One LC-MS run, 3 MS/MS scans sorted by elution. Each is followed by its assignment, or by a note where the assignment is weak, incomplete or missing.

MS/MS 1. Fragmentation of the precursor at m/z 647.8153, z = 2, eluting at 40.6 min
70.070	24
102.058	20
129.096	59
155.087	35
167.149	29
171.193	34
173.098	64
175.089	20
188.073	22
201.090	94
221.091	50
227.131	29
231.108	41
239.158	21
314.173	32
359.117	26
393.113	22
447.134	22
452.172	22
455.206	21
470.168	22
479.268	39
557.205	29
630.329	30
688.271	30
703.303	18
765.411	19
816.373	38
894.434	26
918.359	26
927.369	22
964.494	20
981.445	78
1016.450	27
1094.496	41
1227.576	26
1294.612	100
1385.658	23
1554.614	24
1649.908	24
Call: AELSEDDQKIF, high, 85%
Mass error: +5.5 ppm
Bonds covered: 4 of 10
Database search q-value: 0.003
Residues whose order the peaks leave open: A1-E2, E5-K9, I10-F11
Ions assigned: 201.090 -> b2, 981.445 -> y8, 314.173 -> b3, 1016.450 -> b9, 894.434 -> y7

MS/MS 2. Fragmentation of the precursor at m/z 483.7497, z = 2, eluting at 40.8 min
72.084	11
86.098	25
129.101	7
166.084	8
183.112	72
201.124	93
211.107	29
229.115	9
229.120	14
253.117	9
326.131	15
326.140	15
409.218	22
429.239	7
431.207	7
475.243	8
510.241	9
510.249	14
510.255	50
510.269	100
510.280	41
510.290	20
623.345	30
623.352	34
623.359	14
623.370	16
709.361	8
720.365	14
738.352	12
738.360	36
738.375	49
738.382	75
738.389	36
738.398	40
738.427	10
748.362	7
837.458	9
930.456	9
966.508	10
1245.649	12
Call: EVDLTRSF, very high, 99%
Mass error: +3.1 ppm
Bonds covered: 7 of 7
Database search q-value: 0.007
Residues whose order the peaks leave open: none
Ions assigned: 510.269 -> y4, 201.124 -> a2, 738.375 -> y6, 623.352 -> y5, 211.107 -> b2-H2O, 86.098 -> immonium L/I, 409.218 -> y3, 326.131 -> b3-H2O, 720.365 -> y6-H2O, 229.120 -> b2, 837.458 -> y7, 253.117 -> y2, 166.084 -> y1, 475.243 -> precursor-NH3^2+

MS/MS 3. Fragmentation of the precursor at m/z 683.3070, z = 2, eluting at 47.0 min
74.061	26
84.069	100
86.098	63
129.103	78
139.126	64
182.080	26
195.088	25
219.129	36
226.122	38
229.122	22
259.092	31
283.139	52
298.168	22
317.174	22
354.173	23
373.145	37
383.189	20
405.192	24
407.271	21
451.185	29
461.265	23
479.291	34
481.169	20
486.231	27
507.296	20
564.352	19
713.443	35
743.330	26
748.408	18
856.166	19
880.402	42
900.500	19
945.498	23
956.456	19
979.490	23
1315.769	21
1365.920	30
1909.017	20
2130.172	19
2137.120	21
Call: unknown

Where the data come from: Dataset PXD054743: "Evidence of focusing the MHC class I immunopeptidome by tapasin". Organism of origin: Homo sapiens. The study asks whether the peptide-editing chaperone tapasin focuses the MHC class I peptide repertoire toward high-affinity ligands. MHC class I peptides were eluted from 721.220 cells engineered to express tapasin and one of three closely related allomorphs: HLA-B*44:02 (tapasin dependent), HLA-B*44:05 (tapasin independent) or HLA-B*44:05 W147A (tapasin dependent). The peptides of each line were fractionated into pools and analysed by mass spectrometry. Conditions of this sample: strain: LCL 721.220; material: B-lymphoblast cell line; genotype: HLA-B*44:02 with tapasin; extract: MHC class I immunoaffinity purified peptides, acid eluted; fraction: 6. Keep in mind that nobody digested this sample with a protease before measuring it. Recorded on TripleTOF 5600.